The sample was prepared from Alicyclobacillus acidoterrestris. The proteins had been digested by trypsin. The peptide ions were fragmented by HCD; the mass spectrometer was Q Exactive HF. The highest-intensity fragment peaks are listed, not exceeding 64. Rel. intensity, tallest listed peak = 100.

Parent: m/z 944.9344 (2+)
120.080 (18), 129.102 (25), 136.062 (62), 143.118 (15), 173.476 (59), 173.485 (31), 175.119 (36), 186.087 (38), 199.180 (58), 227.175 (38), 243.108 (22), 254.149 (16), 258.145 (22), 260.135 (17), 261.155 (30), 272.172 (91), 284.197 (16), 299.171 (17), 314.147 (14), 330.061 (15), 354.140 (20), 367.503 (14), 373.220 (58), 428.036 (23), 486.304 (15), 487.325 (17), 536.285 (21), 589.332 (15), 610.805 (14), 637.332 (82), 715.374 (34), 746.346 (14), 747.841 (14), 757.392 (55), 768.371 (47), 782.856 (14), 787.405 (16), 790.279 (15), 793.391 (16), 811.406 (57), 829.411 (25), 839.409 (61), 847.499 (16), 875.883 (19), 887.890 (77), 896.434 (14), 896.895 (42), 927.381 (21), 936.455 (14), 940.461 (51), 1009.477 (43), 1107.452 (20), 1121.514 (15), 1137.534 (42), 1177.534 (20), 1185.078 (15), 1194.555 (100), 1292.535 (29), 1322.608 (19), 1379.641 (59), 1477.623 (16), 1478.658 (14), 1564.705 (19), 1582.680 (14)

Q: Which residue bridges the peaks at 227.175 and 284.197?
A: Delta = 57.022; match: glycine (G) (residue mass 57.021).

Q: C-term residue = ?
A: Arginine, written R.

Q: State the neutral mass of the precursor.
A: Take the m/z, subtract 1.00728, multiply what remains by 2, and you get 1887.854 Da.

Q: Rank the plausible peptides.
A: IIGQGQGQS[Phospho]TAMTYTPR, strong

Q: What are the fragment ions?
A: y1 = 175.119; GQ internal = 186.087; a2 = 199.180; b2 = 227.175; GQG internal = 243.108; y2 = 272.172; b3 = 284.197; IGQ internal = 299.171; QGQ internal = 314.147; y3 = 373.220; y4 = 536.285; y5 = 637.332; y6 = 768.371; y15-H3PO4++ = 782.856; y7 = 839.409; y8 = 940.461; y9-H3PO4 = 1009.477; y9 = 1107.452; y10-H3PO4 = 1137.534; y11-H3PO4 = 1194.555; y11 = 1292.535; y12-H3PO4 = 1322.608; y13-H3PO4 = 1379.641; y13 = 1477.623; y15-H3PO4 = 1564.705

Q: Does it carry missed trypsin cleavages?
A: No.